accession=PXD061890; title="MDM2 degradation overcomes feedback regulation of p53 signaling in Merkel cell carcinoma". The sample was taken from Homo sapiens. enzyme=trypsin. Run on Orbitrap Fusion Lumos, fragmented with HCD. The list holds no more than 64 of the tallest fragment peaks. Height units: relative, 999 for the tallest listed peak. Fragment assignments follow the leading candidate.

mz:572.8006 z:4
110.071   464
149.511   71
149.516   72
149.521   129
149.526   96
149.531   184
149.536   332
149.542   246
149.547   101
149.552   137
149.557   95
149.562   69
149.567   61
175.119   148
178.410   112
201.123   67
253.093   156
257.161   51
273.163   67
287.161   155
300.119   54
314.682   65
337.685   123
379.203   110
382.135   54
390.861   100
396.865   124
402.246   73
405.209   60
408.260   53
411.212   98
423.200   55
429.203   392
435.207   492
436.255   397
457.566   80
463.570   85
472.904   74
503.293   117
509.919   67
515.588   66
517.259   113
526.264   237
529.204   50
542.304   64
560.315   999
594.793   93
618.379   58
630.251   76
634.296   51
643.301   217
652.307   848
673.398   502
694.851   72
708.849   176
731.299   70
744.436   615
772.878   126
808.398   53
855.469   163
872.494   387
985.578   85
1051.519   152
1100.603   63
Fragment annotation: 110.07 = immonium H | 175.12 = y1 | 253.09 = int. HD | 257.16 = y2-17 | 287.16 = b2^2 | 337.69 = b3^2 | 379.20 = b4-18^2 | 382.14 = int. EHD | 396.87 = b7^3 | 402.25 = y3 | 408.26 = a1 | 435.21 = b8^3 | 436.26 = b1 | 472.90 = b9^3 | 503.29 = y4 | 515.59 = b10^3 | 517.26 = b6-18^2 | 526.26 = b6^2 | 529.20 = int. FEHD | 542.30 = y5-18 | 560.32 = y5 | 594.79 = b7^2 | 643.30 = b8-18^2 | 652.31 = b8^2 | 673.40 = y6 | 708.85 = b9^2 | 744.44 = y7 | 772.88 = b10^2 | 808.40 = b11^2 | 855.47 = y8-17 | 872.49 = y8 | 985.58 = y9 | 1051.52 = b6 | 1100.60 = y10
Match: [+304.2071]-MHTTFEHDIQALGTQVR - 99%
PTMs: a TMTpro tag on the N-terminus
Mass error: +1.3 ppm
Cleavages seen: 13 of 16
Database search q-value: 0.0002
Protein match: Spectrin beta chain, non-erythrocytic 1 (SPTBN1, Q01082)
Protein positions: 1845-1861
Species: Homo sapiens
Neutral mass: 2287.173 Da